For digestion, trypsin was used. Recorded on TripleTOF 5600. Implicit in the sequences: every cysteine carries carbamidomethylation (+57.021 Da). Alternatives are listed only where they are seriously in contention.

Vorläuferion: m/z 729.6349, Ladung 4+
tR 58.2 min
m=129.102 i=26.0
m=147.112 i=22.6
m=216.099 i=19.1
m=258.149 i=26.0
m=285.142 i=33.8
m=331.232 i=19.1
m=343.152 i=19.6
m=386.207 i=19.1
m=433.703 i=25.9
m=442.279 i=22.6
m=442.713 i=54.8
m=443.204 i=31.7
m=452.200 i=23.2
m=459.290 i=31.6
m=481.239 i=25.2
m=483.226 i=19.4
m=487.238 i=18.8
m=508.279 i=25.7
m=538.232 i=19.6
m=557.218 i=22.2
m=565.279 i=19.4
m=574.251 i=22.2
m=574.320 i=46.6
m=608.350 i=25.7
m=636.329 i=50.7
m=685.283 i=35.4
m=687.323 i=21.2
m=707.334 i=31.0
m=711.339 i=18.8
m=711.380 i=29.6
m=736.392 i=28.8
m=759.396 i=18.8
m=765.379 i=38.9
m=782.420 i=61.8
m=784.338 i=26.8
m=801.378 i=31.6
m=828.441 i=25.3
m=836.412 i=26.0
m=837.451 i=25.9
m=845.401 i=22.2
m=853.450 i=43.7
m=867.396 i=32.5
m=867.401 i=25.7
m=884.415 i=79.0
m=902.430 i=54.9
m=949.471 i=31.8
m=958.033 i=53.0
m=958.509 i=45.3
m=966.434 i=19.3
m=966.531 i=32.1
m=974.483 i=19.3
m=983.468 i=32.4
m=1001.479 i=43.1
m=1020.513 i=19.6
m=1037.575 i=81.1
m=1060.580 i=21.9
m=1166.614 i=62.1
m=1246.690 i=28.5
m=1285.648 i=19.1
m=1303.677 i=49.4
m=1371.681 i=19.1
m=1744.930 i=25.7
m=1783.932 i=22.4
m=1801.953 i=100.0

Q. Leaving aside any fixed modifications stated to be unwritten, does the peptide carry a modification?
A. No modification to report.

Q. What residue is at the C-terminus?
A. Lysine, symbol K.

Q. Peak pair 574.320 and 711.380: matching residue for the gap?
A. The spacing comes out at 137.060. That corresponds to histidine (H), residue mass 137.059.

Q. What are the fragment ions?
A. 147.112 y1 +K, 331.232 y3 +LA, 459.290 y4 +Q, 574.320 y5 +D, 711.380 y6 +H, 782.420 y7 +A, 853.450 y8 +A, 966.531 y9 +L, 1037.575 y10 +A, 1166.614 y11 +E, 1303.677 y12 +H, 759.396 y14(2+) +TL, 837.451 y16(2+) +GV, 1744.930 y17 +A, 1801.953 y18 +G, 958.033 y19(2+) +I, 216.099 b2 +QS, 574.251 b5 +DKD, 801.378 b7 +QV, 902.430 b8 +T, 1001.479 b9 +V, 129.102 y1-18, 765.379 y7-17, 836.412 y8-17, 1285.648 y12-18, 828.441 y16-18(2+), 1783.932 y18-18, 557.218 b5-17, 685.283 b6-17, 784.338 b7-17, 884.415 b8-18, 442.713 b8-18(2+), 443.204 b8-17(2+), 983.468 b9-18, 481.239 internal TLHE

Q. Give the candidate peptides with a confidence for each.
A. QSDKDQVTVIGAGVTLHEALAAHDQLAK
Estimated confidence: firm, 99%
Also possible: none in contention